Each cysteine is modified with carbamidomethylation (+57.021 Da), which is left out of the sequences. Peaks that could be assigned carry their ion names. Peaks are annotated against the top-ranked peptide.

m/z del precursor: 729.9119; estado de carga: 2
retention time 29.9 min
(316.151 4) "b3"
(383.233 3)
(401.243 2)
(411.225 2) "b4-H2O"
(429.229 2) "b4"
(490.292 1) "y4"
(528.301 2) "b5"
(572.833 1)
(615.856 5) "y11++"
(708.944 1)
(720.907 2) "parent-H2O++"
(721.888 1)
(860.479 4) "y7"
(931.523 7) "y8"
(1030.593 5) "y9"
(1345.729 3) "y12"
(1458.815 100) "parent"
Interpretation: LDSLVAEQLQSKK
Conf.: 0.99
Chemical formula: C63H111N17O22
Monoisotopic mass: 1457.8090 Da
Mass error: +0.2 ppm
Intensity explained: 94%
Backbone bonds with an ion: 7 of 12
Protein match: Fc gamma binding protein (FCGBP, A0AAA9SGY6)
Precursor neutral mass: 1457.809 Da
Order taken from the database: E7-L9, Q10-K13

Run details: The sample is from Bos taurus. Recorded for this sample: material: feces; setting: rewilded free-ranging herd, forest and coastal foraging; extract: microbial cell protein, in-gel tryptic digest. Peptides were produced with trypsin as the protease. The instrument in this experiment was timsTOF Pro.